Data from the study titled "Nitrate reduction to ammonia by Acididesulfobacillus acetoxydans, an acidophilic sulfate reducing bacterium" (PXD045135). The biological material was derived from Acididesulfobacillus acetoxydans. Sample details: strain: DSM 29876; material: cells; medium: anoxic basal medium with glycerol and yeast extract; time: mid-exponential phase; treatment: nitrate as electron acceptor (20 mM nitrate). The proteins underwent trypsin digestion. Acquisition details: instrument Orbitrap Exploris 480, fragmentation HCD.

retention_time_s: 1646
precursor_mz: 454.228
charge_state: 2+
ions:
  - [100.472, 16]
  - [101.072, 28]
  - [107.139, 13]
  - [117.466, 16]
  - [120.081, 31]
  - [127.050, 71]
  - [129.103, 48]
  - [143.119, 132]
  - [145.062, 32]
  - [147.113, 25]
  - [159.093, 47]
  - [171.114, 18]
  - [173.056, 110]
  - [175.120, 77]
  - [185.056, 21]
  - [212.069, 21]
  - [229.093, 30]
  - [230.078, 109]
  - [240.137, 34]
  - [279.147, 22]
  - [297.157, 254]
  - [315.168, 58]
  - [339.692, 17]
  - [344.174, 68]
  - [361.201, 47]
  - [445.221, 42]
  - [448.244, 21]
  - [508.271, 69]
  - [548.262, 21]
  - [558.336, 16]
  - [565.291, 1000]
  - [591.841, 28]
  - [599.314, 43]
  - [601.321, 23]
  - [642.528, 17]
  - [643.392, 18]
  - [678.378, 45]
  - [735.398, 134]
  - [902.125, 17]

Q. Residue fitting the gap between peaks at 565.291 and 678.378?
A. Between the peaks lies a gap of 113.087, matching leucine or isoleucine (L/I), for which the residue mass is 113.084.

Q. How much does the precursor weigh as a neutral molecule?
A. The expression (m/z − 1.00728) × 2 evaluates to 906.441 Da.

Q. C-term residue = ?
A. Arginine (R)

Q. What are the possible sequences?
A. GDGIGFWR [almost certain]

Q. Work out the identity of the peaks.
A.
565.291 y4
735.398 y6
143.119 GI-CO internal
173.056 b2
230.078 b3
175.120 y1
508.271 y3
344.174 y2-NH3
159.093 W immonium
361.201 y2
678.378 y5
445.221 prec-H2O++
145.062 a2
120.081 F immonium
548.262 y4-NH3
212.069 b3-H2O
171.114 GI internal
339.692 y5++